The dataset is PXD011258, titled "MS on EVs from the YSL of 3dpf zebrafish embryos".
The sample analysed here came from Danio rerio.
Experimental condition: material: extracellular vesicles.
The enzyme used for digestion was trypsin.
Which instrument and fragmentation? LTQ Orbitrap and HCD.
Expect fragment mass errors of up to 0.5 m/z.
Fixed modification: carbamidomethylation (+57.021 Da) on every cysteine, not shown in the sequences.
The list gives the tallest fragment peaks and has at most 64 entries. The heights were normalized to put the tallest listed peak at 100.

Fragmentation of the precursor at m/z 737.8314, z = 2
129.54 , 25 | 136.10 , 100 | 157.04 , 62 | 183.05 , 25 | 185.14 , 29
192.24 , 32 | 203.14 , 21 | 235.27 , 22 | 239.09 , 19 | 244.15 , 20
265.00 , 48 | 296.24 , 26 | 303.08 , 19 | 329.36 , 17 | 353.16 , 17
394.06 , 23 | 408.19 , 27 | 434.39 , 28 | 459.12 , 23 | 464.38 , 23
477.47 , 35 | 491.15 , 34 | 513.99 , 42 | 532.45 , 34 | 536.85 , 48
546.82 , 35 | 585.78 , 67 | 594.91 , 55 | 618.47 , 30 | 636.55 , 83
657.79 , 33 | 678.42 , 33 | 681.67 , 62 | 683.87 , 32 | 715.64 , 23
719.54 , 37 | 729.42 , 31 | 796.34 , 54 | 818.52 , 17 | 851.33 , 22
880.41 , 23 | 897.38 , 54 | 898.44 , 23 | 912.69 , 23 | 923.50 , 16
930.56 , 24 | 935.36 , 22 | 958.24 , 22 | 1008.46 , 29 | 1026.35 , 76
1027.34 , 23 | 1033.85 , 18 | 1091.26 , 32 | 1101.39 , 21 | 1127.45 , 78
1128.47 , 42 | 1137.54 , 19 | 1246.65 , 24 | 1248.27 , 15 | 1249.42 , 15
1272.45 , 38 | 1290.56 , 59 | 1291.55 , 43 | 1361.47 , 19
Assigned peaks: y(3) (408.19), y(6) (796.34), y(7) (897.38), y(8) (1026.35), y(8)²⁺ (513.99), y(9) (1127.45), y(10) (1290.56), y(11) (1361.47), b(2) (185.14), y(7)-NH3 (880.41), y(8)-H2O (1008.46), a(2) (157.04), Imm-Y (136.10), y(7) isotope (898.44), y(8) isotope (1027.34), y(9) isotope (1128.47), y(10) isotope (1291.55)
Sequence: LAYTETCVECTK (firm)
PTMs: only the fixed ones
Calculated monoisotopic mass: 1473.6480 Da
Intensity explained: 36%
Bond coverage: 7 of 11